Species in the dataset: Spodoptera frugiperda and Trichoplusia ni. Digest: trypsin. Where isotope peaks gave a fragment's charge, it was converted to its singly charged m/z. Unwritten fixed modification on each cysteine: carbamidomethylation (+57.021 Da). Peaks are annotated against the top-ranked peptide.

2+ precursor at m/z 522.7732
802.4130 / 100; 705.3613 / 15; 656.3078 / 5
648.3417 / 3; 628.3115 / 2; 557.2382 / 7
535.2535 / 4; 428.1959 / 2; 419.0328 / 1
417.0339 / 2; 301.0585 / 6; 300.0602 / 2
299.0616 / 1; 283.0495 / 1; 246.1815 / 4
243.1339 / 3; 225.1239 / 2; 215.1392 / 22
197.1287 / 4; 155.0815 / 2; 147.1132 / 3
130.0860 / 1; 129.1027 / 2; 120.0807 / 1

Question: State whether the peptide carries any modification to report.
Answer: None.

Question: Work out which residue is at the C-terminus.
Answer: K, lysine.

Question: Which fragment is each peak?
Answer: {"129.1027": "y1-18", "130.0860": "y1-17", "147.1132": "y1", "155.0815": "int(PG)", "215.1392": "a2", "225.1239": "b2-18", "243.1339": "b2", "246.1815": "y2", "428.1959": "int(PGLC)", "535.2535": "y4", "557.2382": "int(PGLCE)", "648.3417": "y5", "656.3078": "int(PGLCEV)", "705.3613": "y6", "802.4130": "y7"}

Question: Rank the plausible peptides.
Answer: ELPGLCEVK (99%)